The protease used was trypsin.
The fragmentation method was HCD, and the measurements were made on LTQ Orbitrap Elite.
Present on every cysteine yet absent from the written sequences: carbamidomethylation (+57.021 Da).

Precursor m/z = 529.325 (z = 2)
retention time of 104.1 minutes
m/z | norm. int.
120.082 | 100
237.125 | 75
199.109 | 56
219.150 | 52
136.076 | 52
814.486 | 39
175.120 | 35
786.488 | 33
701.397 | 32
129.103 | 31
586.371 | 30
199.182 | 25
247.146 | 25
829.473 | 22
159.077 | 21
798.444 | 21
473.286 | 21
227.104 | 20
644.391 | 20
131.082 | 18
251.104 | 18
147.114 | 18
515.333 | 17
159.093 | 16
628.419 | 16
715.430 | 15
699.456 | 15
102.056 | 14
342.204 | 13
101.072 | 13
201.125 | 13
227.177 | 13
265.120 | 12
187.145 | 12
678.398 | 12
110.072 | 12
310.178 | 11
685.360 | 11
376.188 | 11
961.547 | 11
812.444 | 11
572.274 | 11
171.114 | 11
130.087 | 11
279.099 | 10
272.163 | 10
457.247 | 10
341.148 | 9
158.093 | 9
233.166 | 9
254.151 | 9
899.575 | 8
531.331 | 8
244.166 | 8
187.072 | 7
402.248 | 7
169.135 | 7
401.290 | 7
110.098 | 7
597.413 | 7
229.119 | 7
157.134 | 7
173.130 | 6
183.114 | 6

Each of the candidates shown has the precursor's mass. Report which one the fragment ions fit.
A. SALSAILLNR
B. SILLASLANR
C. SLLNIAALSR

Choose A, SALSAILLNR. b and y ions matched in the spectrum: 9 for A, 3 for B and 2 for C.

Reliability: secure, 99%
Explained peaks: y1 175.120 | y3 402.248 | y4 515.333 | y5 628.419 | y6 699.456 | y7 786.488 | y8 899.575 | b2 159.077 | b3 272.163 | y1-17 158.093 | b3-18 254.151 | a2 131.082 | a3 244.166